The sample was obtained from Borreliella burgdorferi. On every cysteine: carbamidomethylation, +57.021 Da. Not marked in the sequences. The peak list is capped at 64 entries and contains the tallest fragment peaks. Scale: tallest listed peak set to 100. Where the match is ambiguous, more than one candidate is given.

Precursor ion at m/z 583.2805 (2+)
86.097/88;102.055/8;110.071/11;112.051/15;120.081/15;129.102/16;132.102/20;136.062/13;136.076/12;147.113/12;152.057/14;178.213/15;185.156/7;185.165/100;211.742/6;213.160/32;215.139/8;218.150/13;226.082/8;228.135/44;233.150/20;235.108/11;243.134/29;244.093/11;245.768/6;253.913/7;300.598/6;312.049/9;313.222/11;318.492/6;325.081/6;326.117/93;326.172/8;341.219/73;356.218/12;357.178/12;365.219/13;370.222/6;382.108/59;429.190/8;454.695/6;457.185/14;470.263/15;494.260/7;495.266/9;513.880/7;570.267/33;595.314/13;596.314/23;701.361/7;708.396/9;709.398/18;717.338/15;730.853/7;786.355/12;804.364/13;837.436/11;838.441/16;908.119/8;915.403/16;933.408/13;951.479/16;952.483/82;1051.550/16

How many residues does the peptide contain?
Number of residues: 10.

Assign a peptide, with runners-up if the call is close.
N(deam)FGHLFSETL, 99%

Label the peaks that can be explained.
| m/z | ion |
|---|---|
| 86.10 | immonium L/I |
| 102.06 | immonium E |
| 110.07 | immonium H |
| 120.08 | immonium F |
| 132.10 | y1 |
| 215.14 | y2-H2O |
| 233.15 | y2 |
| 235.11 | a2 |
| 429.19 | a4 |
| 457.19 | b4 |
| 570.27 | b5 |
| 717.34 | b6 |
| 786.36 | b7-H2O |
| 804.36 | b7 |
| 915.40 | b8-H2O |
| 933.41 | b8 |